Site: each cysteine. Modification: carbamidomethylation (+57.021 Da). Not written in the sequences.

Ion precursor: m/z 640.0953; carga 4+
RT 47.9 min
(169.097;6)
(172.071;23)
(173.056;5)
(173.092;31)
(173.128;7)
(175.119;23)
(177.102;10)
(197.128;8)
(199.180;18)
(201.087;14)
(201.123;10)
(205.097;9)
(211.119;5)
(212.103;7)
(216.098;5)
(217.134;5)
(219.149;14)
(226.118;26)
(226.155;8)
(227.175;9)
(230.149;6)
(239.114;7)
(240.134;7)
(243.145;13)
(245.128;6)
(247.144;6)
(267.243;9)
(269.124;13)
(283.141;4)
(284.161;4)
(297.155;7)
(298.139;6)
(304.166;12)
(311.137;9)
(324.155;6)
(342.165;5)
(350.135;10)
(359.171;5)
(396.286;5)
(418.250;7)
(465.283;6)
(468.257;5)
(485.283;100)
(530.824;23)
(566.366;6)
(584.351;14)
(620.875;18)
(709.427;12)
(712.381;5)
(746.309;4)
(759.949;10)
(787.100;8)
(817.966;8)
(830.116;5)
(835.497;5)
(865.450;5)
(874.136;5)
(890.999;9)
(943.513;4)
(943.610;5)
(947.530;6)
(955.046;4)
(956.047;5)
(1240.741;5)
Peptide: AESDFVKFDTPFLPKPLFFRR 90%
Modifications: none; Elemental formula: C124H181N29O30; Calculated monoisotopic mass: 2556.3529 Da; Mass error: -0.3 ppm; Protein: Ribosomal RNA processing protein 1 homolog B (RRP1B, Q14684); Location: 638-658; Protein's organism: Homo sapiens
Annotated peaks: 175.119 = y1, 835.497 = y6, 418.250 = y6(2+), 530.824 = y8(2+), 709.427 = y11(2+), 759.949 = y12(2+), 890.999 = y14(2+), 955.046 = y15(2+), 201.087 = b2, 173.092 = a2, 350.135 = internal SDF

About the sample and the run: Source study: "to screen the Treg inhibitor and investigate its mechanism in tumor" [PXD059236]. Sampled organism(s): Homo sapiens. Sample conditions: strain: HEK293T expressing RUNX1-Clu-Myc; genotype: overexpression of RUNX1-Clu-Myc; treatment: MG132 then Lanatoside C; dose: MG132 5 µM; time: MG132 1 h, then Lanatoside C 6 h. The protein sample was treated with trypsin for digestion. The peptide ions were fragmented by HCD; the mass spectrometer was Orbitrap Fusion Lumos.